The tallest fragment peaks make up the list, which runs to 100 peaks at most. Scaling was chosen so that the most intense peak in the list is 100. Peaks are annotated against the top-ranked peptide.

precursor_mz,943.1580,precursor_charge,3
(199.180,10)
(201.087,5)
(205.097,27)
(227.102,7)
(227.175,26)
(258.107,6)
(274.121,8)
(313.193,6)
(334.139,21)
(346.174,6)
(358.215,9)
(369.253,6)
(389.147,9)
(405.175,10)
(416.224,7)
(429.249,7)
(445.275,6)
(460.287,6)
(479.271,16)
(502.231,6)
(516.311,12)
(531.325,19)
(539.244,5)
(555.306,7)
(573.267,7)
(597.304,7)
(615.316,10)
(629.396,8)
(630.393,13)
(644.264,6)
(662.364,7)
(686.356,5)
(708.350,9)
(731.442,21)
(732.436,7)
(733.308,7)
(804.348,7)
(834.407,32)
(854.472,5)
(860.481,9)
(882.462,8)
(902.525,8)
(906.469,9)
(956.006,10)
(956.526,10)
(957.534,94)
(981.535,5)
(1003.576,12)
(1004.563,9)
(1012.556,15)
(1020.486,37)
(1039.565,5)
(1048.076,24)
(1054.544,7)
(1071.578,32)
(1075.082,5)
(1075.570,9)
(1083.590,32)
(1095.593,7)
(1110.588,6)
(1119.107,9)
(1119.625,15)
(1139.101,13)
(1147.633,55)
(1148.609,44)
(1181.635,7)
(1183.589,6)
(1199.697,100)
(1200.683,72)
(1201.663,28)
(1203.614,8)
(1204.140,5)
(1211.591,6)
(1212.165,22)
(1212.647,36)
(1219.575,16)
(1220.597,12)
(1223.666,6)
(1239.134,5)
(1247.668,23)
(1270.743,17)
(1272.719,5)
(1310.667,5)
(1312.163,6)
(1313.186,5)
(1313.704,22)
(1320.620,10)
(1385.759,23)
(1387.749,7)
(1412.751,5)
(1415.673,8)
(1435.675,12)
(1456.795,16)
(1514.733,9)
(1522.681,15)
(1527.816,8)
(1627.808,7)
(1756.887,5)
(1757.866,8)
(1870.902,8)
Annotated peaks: 460.29 is y4, 531.33 is y5, 630.39 is y6, 731.44 is y7, 860.48 is y8, 957.53 is y9, 479.27 is y9++, 1071.58 is y10, 1313.70 is y12, 1412.75 is y13, 906.47 is y16++, 956.01 is y17++, 1012.56 is y18++, 1048.08 is y19++, 1083.59 is y20++, 1119.11 is y21++, 1147.63 is y22++, 1212.17 is y23++, 1247.67 is y24++, 1312.16 is y25++, 205.10 is b2, 334.14 is b3, 405.18 is b4, 733.31 is b8, 804.35 is b9, 1415.67 is b14, 708.35 is b14++, 1514.73 is b15, 1756.89 is b17, 1870.90 is b18, 1054.54 is y10-NH3, 1183.59 is y11-NH3, 1039.57 is y19-NH3++, 1075.08 is y20-NH3++, 1110.59 is y21-NH3++, 1139.10 is y22-NH3++, 1203.61 is y23-NH3++, 1239.13 is y24-NH3++, 644.26 is b7-H2O, 201.09 is int(EA), 227.10 is int(PE), 258.11 is int(AEG)
Assignment: GFEAEGAAAIVRNEVIENPETVATAIR - very high
Theoretical neutral mass: 2826.4512 Da; Intensity explained: 44%; Bonds covered: 19 of 26; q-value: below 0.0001; Organism: Bacillus atrophaeus; Measured neutral mass: 2826.452 Da; Stretches of unproven order: G1-F2, R12-E14, I16-E17, T24-R27

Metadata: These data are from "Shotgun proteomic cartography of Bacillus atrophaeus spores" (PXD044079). The sample derives from Bacillus atrophaeus ATCC 9372. Spore proteins briefly migrated on SDS-PAGE, excised as a single band, trypsin digested, and analysed by LC-MS/MS on a Q Exactive HF. Protein cleavage by trypsin. Acquired on Q Exactive HF.